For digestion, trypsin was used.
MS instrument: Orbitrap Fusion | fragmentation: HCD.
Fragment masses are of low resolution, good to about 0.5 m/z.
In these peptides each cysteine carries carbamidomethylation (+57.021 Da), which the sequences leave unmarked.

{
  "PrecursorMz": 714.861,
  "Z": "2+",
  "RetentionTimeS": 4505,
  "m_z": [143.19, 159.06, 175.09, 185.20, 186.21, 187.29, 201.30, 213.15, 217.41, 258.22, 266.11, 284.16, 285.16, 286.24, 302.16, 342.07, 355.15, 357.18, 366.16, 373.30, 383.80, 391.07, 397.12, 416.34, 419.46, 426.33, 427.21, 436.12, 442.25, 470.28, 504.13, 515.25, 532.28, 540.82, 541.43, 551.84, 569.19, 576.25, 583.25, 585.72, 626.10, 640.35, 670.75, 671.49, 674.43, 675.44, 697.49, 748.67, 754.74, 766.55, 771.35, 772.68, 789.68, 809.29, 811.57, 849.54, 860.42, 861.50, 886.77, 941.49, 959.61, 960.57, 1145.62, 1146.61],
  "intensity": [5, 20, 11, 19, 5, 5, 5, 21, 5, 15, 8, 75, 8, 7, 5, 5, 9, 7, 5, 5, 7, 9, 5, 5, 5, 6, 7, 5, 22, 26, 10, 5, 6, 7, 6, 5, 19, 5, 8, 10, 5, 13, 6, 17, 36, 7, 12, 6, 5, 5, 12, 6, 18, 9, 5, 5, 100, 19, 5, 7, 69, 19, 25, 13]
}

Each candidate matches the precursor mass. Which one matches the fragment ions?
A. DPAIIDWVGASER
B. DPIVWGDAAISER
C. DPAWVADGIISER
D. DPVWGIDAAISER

Which one? C, DPAWVADGIISER. b and y ions matched to peaks: 7 for A, 5 for B, 13 for C and 4 for D.

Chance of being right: 0.99
Peak labels: imm W 159.06; y1+ 175.09; a2+ 185.20; b2+ 213.15; b3-H2O+ 266.11; b3+ 284.16; y3-H2O+ 373.30; y3+ 391.07; a4+ 442.25; b4+ 470.28; y4+ 504.13; a5+ 541.43; b5+ 569.19; b6+ 640.35; y6+ 674.43; y6+ M+1 675.44; y7-H2O+ 771.35; y7+ 789.68; y8+ 860.42; y8+ M+1 861.50; y9-H2O+ 941.49; y9+ 959.61; y9+ M+1 960.57; y10+ 1145.62; y10+ M+1 1146.61